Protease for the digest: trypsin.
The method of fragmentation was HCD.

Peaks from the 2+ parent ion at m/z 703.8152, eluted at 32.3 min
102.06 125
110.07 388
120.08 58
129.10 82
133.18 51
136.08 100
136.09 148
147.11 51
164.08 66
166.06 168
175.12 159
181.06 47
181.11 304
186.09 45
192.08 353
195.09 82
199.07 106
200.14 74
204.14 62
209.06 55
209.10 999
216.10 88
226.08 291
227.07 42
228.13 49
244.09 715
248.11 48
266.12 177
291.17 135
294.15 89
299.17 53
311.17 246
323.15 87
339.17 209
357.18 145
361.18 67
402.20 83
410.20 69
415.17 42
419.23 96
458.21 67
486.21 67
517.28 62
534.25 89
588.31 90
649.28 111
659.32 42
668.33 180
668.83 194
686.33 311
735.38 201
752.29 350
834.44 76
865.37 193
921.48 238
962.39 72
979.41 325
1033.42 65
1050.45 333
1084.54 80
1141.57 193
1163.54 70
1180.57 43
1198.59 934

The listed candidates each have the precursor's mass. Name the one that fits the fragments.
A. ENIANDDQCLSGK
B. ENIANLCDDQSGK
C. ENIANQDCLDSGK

Candidate B: ENIANLCDDQSGK.

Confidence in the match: near certain, 99%
Fragment matches:
b2+	244.09
y7+	752.29
y10+	1050.45
y9+	979.41
b2-H2O+	226.08
b3-H2O+	339.17
y8+	865.37
b3+	357.18
y3+	291.17
a1+	102.06
y6+	649.28
y4+	419.23
y5+	534.25
a2+	216.10
y4-NH3+	402.20
y1-H2O+	129.10
y9-NH3+	962.39
y11+	1163.54
b4-H2O+	410.20
y10-NH3+	1033.42
y2+	204.14
internal NIA	299.17
y1+	147.11
b2-NH3+	227.07